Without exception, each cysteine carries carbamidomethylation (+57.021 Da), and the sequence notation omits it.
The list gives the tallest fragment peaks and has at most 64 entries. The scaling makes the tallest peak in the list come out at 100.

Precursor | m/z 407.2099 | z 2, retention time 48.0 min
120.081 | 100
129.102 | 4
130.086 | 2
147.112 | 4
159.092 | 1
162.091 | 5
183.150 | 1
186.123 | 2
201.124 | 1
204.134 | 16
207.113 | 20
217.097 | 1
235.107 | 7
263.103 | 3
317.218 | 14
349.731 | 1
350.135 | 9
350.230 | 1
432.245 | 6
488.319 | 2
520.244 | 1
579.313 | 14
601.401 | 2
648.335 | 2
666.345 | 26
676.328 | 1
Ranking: {"FSFDLGK": "secure, 99%"}
Calculated monoisotopic mass: 812.4069 Da
Explained intensity: 93%
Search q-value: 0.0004
Residues whose order the peaks leave open: none
Peak assignments: {"y1": 147.112, "y2": 204.134, "y3": 317.218, "y4": 432.245, "y5": 579.313, "y6": 666.345, "b2": 235.107, "y1-18": 129.102, "y1-17": 130.086, "y2-18": 186.123, "y6-18": 648.335, "b2-18": 217.097, "a2": 207.113, "internal FD": 263.103, "internal SFD": 350.135, "imm(F)": 120.081}

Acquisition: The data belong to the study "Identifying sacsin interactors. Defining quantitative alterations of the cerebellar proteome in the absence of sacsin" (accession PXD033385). Organisms in this study: Homo sapiens and Mus musculus. Sample details: strain: C57BL/6; material: cerebellum; genotype: wild type; extract: whole tissue lysate (8 M urea); method: Orbitrap Exploris 480. The digestion used trypsin. Fragmentation mode: HCD.